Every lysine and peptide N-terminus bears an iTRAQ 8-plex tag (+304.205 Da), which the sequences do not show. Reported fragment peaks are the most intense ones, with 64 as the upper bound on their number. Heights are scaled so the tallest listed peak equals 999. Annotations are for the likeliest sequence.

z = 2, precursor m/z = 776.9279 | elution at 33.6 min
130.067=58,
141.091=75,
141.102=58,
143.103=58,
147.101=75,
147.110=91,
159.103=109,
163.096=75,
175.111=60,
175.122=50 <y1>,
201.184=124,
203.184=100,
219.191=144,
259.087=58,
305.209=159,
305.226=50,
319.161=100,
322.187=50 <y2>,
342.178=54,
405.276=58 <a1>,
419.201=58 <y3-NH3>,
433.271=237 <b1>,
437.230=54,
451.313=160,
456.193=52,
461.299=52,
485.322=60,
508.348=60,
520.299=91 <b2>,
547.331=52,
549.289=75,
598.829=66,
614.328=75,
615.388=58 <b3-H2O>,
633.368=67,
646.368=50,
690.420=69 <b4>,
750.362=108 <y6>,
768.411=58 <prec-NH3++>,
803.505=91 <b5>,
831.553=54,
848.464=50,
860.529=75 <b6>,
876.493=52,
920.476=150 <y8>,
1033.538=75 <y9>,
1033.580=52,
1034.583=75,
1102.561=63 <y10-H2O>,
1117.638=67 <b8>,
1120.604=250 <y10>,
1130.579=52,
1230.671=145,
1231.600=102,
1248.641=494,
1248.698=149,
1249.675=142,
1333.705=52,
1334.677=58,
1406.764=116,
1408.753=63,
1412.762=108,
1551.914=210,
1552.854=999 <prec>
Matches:
* QSLGLGWANFR: 99%
Modifications: only the fixed ones | Formula: C64[13C]7H109N20[15N]O18 | Calculated mass: 1551.8465 Da | Precursor error: -3.4 ppm | Matched intensity: 38% | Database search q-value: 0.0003 | Source protein: DNA-directed RNA polymerase subunit beta (TEU_06565, A0A097QU87) | Neutral mass: 1551.841 Da

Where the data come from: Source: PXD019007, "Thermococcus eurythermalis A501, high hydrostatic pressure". The sample was taken from Thermococcus eurythermalis. Conditions of this sample: strain: A501; material: cells; medium: Thermococcales rich medium; genome: CP008887-CP008888. Proteolysis: trypsin. These spectra were measured on TripleTOF 5600.